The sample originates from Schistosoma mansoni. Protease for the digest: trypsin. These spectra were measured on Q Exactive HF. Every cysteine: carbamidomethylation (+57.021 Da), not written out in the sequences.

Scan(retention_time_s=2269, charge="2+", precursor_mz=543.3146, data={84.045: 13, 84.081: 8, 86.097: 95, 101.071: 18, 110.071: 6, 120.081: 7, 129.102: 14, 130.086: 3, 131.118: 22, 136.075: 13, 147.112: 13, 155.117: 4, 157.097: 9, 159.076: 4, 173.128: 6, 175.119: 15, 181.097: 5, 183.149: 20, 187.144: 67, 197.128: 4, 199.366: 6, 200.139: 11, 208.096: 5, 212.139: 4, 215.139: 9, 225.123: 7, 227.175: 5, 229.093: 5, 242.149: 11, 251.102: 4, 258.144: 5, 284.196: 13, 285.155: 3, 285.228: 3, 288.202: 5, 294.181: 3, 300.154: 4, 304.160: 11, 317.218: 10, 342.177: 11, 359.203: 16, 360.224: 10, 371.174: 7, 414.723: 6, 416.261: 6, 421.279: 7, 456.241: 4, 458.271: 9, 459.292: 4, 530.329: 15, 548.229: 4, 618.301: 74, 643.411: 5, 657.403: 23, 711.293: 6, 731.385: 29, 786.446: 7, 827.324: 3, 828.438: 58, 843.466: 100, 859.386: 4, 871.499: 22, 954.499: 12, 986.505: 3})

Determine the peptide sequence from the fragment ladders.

Converting the precursor at m/z 543.3146 (2+) to neutral mass gives 1084.615 Da.

y series from the C-terminal end, starting value H2O + H+ (19.018):
y1 147.112: +128.094 = K
y3 360.224: +213.112 = a gap that may be G + R, or N + V (this step gives no order)
y4 459.292: +99.068 = V
y5 530.329: +71.037 = A
y6 643.411: +113.082 = L/I
y8 871.499: +228.088 = a gap that may be M + P, or N + N (this step gives no order)
Step from the last y ion to MH+: 214.12 = a gap that may be L/I + T (this step gives no order)

Result: [214.12][228.088]LAV[213.112]K, incomplete where a mass is shown. L stands for leucine or isoleucine, which have the same mass.

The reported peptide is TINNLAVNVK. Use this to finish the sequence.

- TI: calculated 214.132, observed 214.12
- NN: calculated 228.086, observed 228.088
- NV: calculated 213.111, observed 213.112
The peptide's calculated mass is 1084.624 Da.

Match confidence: high, 90%
Peak labels: 147.112 is y1, 360.224 is y3, 459.292 is y4, 530.329 is y5, 643.411 is y6, 871.499 is y8, 215.139 is b2, 129.102 is y1-H2O, 130.086 is y1-NH3, 197.128 is b2-H2O, 187.144 is a2, 284.196 is internal LAV, 285.155 is internal AVN, 342.177 is internal INN, 84.081 is K-NH3 immonium, 86.097 is L/I immonium
Apparently also in the isolation window: VGTPICVPSR [z=2] - 157.097 is b2, 175.119 is y1, 258.144 is b3, 359.203 is y3, 458.271 is y4, 618.301 is y5, 731.385 is y6, 828.438 is y7, 986.505 is y9